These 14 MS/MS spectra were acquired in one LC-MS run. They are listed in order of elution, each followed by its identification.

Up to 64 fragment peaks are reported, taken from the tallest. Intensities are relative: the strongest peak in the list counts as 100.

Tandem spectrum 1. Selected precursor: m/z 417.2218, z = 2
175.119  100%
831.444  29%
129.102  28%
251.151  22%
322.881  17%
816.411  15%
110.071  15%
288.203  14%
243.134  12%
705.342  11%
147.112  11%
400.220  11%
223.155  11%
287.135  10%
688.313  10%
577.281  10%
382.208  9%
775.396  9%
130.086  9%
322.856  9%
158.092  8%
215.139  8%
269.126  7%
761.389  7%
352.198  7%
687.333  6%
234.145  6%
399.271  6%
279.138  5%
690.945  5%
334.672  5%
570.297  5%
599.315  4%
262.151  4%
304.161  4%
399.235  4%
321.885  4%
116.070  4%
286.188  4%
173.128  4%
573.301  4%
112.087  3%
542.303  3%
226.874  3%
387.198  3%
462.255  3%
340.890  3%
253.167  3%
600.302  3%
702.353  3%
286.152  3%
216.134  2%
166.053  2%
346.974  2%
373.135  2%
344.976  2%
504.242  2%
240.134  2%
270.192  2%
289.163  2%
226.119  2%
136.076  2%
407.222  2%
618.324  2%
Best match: KQDEVSK
Reliability: 0.90
Lower-ranked matches: n/a
Chemical formula: C34H60N10O14; Cleavages seen: 5 of 6; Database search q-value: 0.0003
Peak identities:
129.102  y1-H2O
130.086  y1-NH3
147.112  y1
216.134  y2-H2O
234.145  y2
240.134  b2-NH3
462.255  y4
577.281  y5
600.302  b5
687.333  b6
688.313  y6-NH3
705.342  y6

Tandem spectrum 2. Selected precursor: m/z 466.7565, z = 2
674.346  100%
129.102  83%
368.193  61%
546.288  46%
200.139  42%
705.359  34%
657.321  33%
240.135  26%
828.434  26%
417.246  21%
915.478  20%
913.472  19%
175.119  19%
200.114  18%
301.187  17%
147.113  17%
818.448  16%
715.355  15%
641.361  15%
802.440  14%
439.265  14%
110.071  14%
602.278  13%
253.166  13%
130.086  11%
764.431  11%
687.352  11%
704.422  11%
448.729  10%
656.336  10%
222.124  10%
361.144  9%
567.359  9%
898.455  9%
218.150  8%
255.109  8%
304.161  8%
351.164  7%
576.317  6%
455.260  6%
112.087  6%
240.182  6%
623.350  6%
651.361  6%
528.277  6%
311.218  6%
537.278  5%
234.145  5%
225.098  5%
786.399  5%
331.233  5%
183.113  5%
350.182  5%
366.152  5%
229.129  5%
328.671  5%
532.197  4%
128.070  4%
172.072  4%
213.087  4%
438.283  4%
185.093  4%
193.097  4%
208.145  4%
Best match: NGGHVHLAK
Reliability: 0.90
Lower-ranked matches: n/a
Chemical formula: C40H65N15O11; Cleavages seen: 6 of 8; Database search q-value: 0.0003
Peak identities:
110.071  immonium H
129.102  y1-H2O
130.086  y1-NH3
147.113  y1
172.072  b2
200.139  y2-H2O
218.150  y2
331.233  y3
366.152  b4
567.359  y5
602.278  b6
704.422  y6
715.355  b7
786.399  b8

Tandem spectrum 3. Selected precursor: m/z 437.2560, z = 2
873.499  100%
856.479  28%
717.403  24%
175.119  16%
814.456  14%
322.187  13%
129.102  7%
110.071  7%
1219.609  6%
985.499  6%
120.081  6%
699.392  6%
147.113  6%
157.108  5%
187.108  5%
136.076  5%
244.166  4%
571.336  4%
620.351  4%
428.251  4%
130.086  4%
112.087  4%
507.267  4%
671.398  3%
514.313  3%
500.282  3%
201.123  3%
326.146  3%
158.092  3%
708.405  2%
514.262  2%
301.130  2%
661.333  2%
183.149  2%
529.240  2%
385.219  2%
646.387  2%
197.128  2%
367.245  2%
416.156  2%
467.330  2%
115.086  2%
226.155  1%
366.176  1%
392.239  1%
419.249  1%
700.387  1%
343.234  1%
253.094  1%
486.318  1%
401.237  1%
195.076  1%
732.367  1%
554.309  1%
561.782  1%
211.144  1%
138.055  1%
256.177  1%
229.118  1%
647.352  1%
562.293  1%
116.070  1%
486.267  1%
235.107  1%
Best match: RPLFGQR
Reliability: 0.99
Lower-ranked matches: n/a
Chemical formula: C39H64N14O9; Cleavages seen: 6 of 6; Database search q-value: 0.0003
Peak identities:
112.087  immonium R-NH3
120.081  immonium F
157.108  y1-H2O
158.092  y1-NH3
175.119  y1
367.245  b3
428.251  parent-H2O++
486.318  a4
507.267  y4
514.313  b4
554.309  b5-NH3
571.336  b5
620.351  y5
671.398  a6
699.392  b6
717.403  y6
873.499  parent

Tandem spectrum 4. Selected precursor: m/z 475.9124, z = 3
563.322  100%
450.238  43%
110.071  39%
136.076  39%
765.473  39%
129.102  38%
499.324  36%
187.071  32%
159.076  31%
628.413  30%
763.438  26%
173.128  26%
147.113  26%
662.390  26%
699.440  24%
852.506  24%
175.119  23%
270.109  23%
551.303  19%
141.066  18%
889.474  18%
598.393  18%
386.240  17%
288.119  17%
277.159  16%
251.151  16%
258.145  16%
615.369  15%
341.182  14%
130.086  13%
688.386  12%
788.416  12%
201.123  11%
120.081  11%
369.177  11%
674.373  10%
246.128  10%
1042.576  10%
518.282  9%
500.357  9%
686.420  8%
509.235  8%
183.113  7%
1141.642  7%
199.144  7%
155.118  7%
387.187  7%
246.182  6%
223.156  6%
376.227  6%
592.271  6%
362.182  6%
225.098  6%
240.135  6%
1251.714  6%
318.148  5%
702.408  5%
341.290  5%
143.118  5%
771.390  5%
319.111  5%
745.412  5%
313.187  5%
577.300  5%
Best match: HLEETQGLLEEK
Reliability: 0.90
Lower-ranked matches: n/a
Chemical formula: C61H100N16O23; Cleavages seen: 5 of 11; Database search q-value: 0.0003
Peak identities:
110.071  immonium H
129.102  y1-H2O
130.086  y1-NH3
147.113  y1
223.156  a2
251.151  b2
258.145  y2-H2O
362.182  b3-H2O
387.187  y3-H2O
509.235  b4
518.282  y4
592.271  b5-H2O
688.386  y6

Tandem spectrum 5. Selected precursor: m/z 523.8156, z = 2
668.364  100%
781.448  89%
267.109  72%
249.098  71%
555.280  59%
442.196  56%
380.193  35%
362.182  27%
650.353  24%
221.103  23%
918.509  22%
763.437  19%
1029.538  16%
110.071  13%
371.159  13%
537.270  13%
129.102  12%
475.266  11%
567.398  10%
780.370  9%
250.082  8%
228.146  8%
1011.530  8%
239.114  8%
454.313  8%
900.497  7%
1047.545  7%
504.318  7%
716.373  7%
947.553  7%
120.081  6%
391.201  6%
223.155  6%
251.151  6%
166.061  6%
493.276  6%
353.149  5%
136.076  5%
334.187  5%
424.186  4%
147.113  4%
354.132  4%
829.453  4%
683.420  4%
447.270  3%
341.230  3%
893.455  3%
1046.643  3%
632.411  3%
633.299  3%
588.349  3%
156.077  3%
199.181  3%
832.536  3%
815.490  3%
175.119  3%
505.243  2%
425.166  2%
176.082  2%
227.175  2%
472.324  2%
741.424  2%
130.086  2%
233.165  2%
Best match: VDTVKPLFK
Reliability: 0.90
Lower-ranked matches: n/a
Chemical formula: C50H83N11O13; Cleavages seen: 5 of 8; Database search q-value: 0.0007
Peak identities:
120.081  immonium F
129.102  y1-H2O
130.086  y1-NH3
147.113  y1
504.318  y4
632.411  y5
832.536  y7
947.553  y8

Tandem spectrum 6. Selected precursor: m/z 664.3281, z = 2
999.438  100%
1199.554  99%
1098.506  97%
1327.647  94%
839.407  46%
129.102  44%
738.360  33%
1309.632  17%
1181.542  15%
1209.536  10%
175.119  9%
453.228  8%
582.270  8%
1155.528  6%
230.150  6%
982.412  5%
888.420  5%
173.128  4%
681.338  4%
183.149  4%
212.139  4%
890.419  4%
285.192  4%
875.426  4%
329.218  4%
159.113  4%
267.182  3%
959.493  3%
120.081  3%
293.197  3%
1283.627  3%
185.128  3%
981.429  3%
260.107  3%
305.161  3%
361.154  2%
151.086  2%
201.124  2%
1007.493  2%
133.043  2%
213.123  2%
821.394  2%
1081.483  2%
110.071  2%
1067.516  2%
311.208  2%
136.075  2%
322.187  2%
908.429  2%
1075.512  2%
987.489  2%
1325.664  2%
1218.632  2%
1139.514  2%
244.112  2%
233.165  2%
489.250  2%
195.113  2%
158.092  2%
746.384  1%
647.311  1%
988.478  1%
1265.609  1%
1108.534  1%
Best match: KTVC[Carbamidomethyl]TGVEMFR
Reliability: 0.99
Lower-ranked matches: n/a
Chemical formula: C56H94N16O17S2; Cleavages seen: 10 of 10; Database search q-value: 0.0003
Peak identities:
120.081  immonium F
133.043  immonium C(cam)
158.092  y1-NH3
173.128  internal-TV-CO
175.119  y1
201.124  internal-TV
212.139  b2-H2O
213.123  b2-NH3
230.150  b2
260.107  internal-VC[Carbamidomethyl]
305.161  y2-NH3
311.208  b3-H2O
322.187  y2
329.218  b3
361.154  internal-TVC[Carbamidomethyl]
453.228  y3
489.250  b4
582.270  y4
647.311  b6
681.338  y5
738.360  y6
746.384  b7
821.394  y7-H2O
839.407  y7
875.426  b8
981.429  y8-H2O
982.412  y8-NH3
999.438  y8
1081.483  y9-NH3
1098.506  y9
1181.542  y10-H2O
1199.554  y10
1327.647  parent

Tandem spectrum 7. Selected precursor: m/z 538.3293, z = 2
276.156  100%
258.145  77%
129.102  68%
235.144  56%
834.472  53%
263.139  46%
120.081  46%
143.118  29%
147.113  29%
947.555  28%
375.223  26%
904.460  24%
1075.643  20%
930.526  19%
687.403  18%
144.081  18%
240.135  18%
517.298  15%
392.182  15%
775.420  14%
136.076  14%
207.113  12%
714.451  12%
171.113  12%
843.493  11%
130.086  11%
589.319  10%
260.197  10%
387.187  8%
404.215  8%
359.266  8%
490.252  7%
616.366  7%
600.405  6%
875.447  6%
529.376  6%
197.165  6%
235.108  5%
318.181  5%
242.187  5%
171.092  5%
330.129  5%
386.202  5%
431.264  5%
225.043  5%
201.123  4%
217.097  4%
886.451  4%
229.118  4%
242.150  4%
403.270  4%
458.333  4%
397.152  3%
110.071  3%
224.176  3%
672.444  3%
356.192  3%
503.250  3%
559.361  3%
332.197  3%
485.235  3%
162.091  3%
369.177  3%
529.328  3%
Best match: KLFAVIQEK
Reliability: 0.99
Lower-ranked matches: n/a
Chemical formula: C51H86N12O13; Cleavages seen: 8 of 8; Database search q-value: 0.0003
Peak identities:
120.081  immonium F
129.102  y1-H2O
130.086  y1-NH3
147.113  y1
224.176  b2-H2O
242.150  internal-IQ
242.187  b2
258.145  y2-H2O
276.156  y2
318.181  internal-FAV
332.197  internal-LFA
386.202  y3-H2O
387.187  y3-NH3
404.215  y3
431.264  internal-LFAV
517.298  y4
529.328  parent-H2O++
559.361  b5
616.366  y5
672.444  b6
687.403  y6
834.472  y7
930.526  y8-NH3
947.555  y8
Probably co-isolated: AVESVVDDIK [z=2] - b2 171.113, y2 260.197, y3 375.223, y4 490.252, y5 589.319, y7 775.420, y8 904.460

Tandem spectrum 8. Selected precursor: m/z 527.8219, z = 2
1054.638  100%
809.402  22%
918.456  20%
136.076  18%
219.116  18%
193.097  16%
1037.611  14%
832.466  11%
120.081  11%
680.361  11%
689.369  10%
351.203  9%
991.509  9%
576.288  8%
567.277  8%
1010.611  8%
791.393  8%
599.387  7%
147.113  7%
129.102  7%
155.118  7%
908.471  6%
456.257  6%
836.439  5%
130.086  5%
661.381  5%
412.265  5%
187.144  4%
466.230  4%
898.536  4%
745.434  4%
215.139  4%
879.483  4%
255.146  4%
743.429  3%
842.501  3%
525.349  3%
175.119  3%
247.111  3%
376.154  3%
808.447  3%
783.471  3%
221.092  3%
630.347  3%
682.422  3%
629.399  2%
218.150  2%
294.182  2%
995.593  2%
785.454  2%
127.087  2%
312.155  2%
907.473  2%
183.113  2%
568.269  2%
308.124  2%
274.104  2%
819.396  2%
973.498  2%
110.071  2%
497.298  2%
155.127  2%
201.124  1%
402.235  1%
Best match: RLADILTPR
Reliability: 0.90
Lower-ranked matches: n/a
Chemical formula: C46H83N15O13; Cleavages seen: 6 of 8; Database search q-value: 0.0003
Peak identities:
175.119  y1
255.146  y2-NH3
456.257  b4
599.387  y5
682.422  b6
783.471  b7
785.454  y7
898.536  y8
1054.638  parent
Probably co-isolated: M[Oxidation]VELTDGFK [z=2] - y1 147.113, b2 247.111, y2 294.182, y3 351.203, b3 376.154, y4 466.230, y5 567.277, y6 680.361, y7 809.402, y8 908.471

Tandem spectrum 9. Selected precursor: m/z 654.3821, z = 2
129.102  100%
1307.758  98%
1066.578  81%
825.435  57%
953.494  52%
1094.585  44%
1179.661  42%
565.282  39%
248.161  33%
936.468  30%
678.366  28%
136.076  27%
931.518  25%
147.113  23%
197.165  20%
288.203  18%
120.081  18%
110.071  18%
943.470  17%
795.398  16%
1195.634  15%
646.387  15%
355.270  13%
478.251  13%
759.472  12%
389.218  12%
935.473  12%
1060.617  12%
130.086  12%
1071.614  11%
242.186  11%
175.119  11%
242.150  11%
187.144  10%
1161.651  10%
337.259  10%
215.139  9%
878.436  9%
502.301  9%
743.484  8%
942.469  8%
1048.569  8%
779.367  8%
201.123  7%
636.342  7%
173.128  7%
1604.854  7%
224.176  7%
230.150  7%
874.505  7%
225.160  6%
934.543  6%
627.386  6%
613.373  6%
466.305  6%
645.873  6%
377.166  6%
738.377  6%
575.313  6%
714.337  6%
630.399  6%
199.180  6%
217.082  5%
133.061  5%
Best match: KLIQFISTETK
Reliability: 0.99
Lower-ranked matches: n/a
Chemical formula: C60H102N14O18; Cleavages seen: 9 of 10; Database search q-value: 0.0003
Peak identities:
120.081  immonium F
129.102  y1-H2O
130.086  y1-NH3
147.113  y1
173.128  internal-IS-CO
201.123  internal-IS
224.176  b2-H2O
225.160  b2-NH3
230.150  y2-H2O
242.150  internal-IQ
242.186  b2
248.161  y2
337.259  b3-H2O
355.270  b3
389.218  internal-IQF
466.305  b4-NH3
478.251  y4
502.301  internal-LIQF
565.282  y5
613.373  b5-NH3
630.399  b5
645.873  parent-NH3++
678.366  y6
743.484  b6
825.435  y7
936.468  y8-NH3
953.494  y8
1048.569  y9-H2O
1066.578  y9
1161.651  b10
1179.661  y10
1307.758  parent
Probably co-isolated: IREEGEQATFETGVHGLHPEIIR [z=4] - y1 175.119, y2 288.203, y5 627.386, b6 714.337, y8 934.543, y14 1604.854

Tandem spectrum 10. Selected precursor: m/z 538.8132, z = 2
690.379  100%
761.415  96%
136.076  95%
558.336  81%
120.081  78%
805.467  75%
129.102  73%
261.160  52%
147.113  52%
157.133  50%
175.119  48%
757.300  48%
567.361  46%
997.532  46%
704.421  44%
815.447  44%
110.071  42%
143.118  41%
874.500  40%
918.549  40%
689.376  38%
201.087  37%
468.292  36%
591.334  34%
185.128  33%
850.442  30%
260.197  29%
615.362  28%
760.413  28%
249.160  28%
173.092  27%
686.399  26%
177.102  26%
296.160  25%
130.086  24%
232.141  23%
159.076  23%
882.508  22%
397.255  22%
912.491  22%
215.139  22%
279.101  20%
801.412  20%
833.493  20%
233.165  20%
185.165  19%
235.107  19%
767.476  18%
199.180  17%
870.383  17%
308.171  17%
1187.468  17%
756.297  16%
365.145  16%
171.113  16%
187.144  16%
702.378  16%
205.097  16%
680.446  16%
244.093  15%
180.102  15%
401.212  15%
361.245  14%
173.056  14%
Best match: SALTLTETLK
Reliability: 0.99
Lower-ranked matches: n/a
Chemical formula: C47H85N11O17; Cleavages seen: 7 of 9; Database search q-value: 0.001
Peak identities:
129.102  y1-H2O
130.086  y1-NH3
147.113  y1
159.076  b2
260.197  y2
361.245  y3
591.334  y5
704.421  y6
805.467  y7
918.549  y8
Probably co-isolated: IAGDEMDDSIVAHIK [z=3] - b2 185.128, y3 397.255, y4 468.292, y5 567.361, y6 680.446, y7 767.476, y8 882.508, y9 997.532

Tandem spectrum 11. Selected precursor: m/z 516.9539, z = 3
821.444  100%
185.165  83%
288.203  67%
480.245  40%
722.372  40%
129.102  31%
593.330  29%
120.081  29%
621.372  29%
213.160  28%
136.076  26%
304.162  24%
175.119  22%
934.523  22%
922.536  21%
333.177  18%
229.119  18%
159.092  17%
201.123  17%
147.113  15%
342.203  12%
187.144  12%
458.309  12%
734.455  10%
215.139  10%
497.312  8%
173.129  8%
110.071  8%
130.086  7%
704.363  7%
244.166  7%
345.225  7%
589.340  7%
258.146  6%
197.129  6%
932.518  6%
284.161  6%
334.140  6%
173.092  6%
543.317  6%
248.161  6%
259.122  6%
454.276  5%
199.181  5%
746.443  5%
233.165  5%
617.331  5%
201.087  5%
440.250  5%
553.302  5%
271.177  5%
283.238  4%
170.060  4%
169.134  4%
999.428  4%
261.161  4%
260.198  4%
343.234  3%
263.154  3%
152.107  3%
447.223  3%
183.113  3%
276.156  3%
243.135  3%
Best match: KIDM[Oxidation]IWNGLTITK
Reliability: 0.90
Lower-ranked matches: n/a
Chemical formula: C70H117N17O20S; Cleavages seen: 4 of 12; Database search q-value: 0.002
Peak identities:
129.102  y1-H2O
130.086  y1-NH3
147.113  y1
159.092  immonium W
248.161  y2
343.234  y3-H2O
440.250  b4-CH4SO
589.340  a5
617.331  b5
746.443  y7
932.518  y8

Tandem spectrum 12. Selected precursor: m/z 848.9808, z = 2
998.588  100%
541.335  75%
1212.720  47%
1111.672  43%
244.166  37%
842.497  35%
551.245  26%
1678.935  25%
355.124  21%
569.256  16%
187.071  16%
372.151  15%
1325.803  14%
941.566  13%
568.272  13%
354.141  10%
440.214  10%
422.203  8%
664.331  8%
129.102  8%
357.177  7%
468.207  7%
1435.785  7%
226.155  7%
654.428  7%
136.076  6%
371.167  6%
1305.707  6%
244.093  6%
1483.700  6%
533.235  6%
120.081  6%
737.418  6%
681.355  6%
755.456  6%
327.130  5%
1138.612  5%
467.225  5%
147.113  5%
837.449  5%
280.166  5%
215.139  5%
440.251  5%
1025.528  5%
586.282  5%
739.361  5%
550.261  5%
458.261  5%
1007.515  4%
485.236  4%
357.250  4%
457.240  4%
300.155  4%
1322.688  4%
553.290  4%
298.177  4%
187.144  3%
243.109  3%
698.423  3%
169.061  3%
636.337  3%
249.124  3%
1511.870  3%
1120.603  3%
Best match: QGGELTIGVSTLPSLPK
Reliability: 0.99
Lower-ranked matches: n/a
Chemical formula: C75H129N19O25; Cleavages seen: 12 of 16; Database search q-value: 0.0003
Peak identities:
129.102  y1-H2O
147.113  y1
169.061  b2-NH3
187.071  internal-GE
187.144  internal-LT-CO
215.139  internal-LT
226.155  y2-H2O
243.109  b3
244.093  internal-GGE
244.166  y2
280.166  internal-LPS-H2O
298.177  internal-LPS
300.155  internal-GEL
354.141  b4-H2O
355.124  b4-NH3
357.177  internal-GGEL
357.250  y3
372.151  b4
457.240  a5
467.225  b5-H2O
468.207  b5-NH3
485.236  b5
541.335  y5
568.272  b6-H2O
569.256  b6-NH3
586.282  b6
681.355  b7-H2O
739.361  b8-NH3
837.449  b9-H2O
842.497  y8
941.566  y9
998.588  y10
1025.528  b11-H2O
1111.672  y11
1138.612  b12-H2O
1212.720  y12
1322.688  b14-H2O
1325.803  y13
1435.785  b15-H2O
1511.870  y15

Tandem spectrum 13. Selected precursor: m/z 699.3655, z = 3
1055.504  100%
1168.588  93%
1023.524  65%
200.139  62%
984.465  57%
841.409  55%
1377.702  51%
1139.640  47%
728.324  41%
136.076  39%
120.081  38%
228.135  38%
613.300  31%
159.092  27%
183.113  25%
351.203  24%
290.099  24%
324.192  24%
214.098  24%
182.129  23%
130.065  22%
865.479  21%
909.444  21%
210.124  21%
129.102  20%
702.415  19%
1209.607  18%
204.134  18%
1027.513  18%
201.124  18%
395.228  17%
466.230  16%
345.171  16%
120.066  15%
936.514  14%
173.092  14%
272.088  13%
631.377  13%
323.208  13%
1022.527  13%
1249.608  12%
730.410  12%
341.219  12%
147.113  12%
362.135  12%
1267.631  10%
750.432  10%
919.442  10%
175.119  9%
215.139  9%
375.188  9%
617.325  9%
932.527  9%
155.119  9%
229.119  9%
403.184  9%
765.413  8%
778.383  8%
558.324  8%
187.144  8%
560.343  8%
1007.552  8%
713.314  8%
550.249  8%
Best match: RPEPNVSEIMNVIGDIQGK
Reliability: 0.90
Lower-ranked matches: n/a
Chemical formula: C89H150N26O30S; Cleavages seen: 6 of 18; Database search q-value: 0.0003
Peak identities:
129.102  y1-H2O
147.113  y1
204.134  y2
617.325  y6
730.410  y7
909.444  b8
1022.527  b9
1249.608  b11-H2O
Probably co-isolated: TEGLLVGISSGAAAYAATQIAK [z=3] - y5 560.343, y6 631.377, y7 702.415, y8 865.479, y9 936.514, y10 1007.552

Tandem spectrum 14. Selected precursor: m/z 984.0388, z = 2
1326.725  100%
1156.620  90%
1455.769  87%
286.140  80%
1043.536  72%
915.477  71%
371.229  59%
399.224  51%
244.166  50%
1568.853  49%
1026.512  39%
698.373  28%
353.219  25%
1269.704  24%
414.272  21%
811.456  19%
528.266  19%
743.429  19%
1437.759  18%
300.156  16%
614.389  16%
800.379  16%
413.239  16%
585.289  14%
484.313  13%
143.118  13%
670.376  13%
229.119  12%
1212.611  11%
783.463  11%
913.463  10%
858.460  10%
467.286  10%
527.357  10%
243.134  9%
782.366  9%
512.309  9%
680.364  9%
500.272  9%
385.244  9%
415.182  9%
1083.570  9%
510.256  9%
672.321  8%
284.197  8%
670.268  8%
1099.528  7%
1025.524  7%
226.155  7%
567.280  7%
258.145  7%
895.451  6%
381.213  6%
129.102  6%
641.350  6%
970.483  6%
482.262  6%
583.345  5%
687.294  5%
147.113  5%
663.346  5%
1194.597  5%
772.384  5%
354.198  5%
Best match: LDGIIEGLIQGDESLGLPK
Reliability: 0.99
Lower-ranked matches: n/a
Chemical formula: C87H147N21O30; Cleavages seen: 16 of 18; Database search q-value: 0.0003
Peak identities:
129.102  y1-H2O
147.113  y1
226.155  y2-H2O
229.119  b2
243.134  internal-IE
244.166  y2
258.145  a3
284.197  internal-GII
286.140  b3
300.156  internal-IEG
371.229  a4
381.213  b4-H2O
399.224  b4
413.239  internal-GIIE
414.272  y4
484.313  a5
512.309  b5
527.357  y5
614.389  y6
641.350  b6
670.376  a7
680.364  b7-H2O
698.373  b7
743.429  y7
783.463  a8
811.456  b8
858.460  y8
915.477  y9
1025.524  y10-H2O
1026.512  y10-NH3
1043.536  y10
1156.620  y11
1269.704  y12
1326.725  y13
1437.759  y14-H2O
1455.769  y14
1568.853  y15

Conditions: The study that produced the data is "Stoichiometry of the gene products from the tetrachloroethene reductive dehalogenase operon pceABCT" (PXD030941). Peptides were generated by digestion with trypsin. Spectrometer: Orbitrap Exploris 480.